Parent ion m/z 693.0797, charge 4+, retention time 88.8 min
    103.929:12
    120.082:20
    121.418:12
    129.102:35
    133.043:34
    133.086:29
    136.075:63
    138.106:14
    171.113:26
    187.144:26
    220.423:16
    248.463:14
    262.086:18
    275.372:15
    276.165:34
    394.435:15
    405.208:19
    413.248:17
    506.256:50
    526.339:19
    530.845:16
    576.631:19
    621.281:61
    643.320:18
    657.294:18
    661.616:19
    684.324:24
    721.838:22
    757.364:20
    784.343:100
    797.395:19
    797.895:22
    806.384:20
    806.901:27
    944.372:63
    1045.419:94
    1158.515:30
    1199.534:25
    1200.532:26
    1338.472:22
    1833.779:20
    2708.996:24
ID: TPVDRDTEDGLK[+114.0429]AVITC[+57.0215]YDTETR
ID confidence: high, 90%
Not ruled out: none found
Modified residues: a diglycine remnant of ubiquitin on K12 and carbamidomethylation on C17 | Precursor error: -0.9 ppm | Explained intensity: 60% | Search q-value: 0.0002 | Taxon: Homo sapiens | Observed mass: 2768.290 Da | Residues the ladder does not order: T1-D6, T7-L11, K12-V14, T22-R23
Peaks accounted for:
imm. C(cam)	133.043
imm. Y	136.075
a2	171.113
int TC[+57.0215]	262.086
y2	276.165
y3	405.208
int GLK[+114.0429]	413.248
y4	506.256
y5	621.281
b6	684.324
y6	784.343
b14-18^2+	797.395
b14-17^2+	797.895
y7	944.372
y8	1045.419
y9	1158.515
b11	1199.534
b11 13C	1200.532

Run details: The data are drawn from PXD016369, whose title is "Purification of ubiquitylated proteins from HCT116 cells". The sample originates from Homo sapiens. Urea lysis with bortezomib; ubiquitylated proteins captured with biotinylated TR-TUBE and streptavidin beads, trypsin digestion, K-ε-GG antibody enrichment of di-Gly peptides, SDB/GC desalting; label-free LC-MS/MS on Q Exactive. The sample: strain: HCT116; material: cells; health: colon carcinoma; treatment: untreated; dose: 0 M; time: 0 min; extract: di-Gly peptide enrichment of TUBE-captured ubiquitylated proteins. Protease for the digest: trypsin. Note that the instrument was Q Exactive.